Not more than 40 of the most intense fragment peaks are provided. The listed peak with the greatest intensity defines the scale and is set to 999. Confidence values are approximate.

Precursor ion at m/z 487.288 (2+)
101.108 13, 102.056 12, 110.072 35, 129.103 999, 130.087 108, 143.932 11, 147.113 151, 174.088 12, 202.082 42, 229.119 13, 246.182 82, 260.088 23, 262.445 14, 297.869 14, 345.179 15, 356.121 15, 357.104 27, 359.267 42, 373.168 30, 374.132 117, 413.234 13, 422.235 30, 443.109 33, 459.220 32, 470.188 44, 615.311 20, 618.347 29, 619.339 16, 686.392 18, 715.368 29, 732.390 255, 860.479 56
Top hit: IKNSGDLVK
Posterior probability: 99%
Theoretical neutral mass: 972.5604 Da
Share of listed intensity explained: 83%
Backbone bonds with an ion: 6 of 8
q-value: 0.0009
From protein: AbgT transporter (HMPREF9195_01806, A0AA87NP02)
Residues: 335-343
Measured neutral mass: 972.561 Da
Fragment ions: immonium K 101.108; y1-18 129.103; y1-17 130.087; y1 147.113; y2 246.182; internal-SGD 260.088; y3 359.267; internal-NSGD 374.132; y8-17^2 422.235; b6 615.311; y6 618.347; y7-17 715.368; y7 732.390; y8 860.479

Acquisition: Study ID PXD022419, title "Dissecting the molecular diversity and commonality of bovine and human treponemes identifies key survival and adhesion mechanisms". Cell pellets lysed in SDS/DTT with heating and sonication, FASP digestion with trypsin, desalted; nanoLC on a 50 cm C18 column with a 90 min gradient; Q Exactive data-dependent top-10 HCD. Recorded for this sample: material: cell pellet. Peptides were produced with trypsin as the protease. The instrument used was Q Exactive.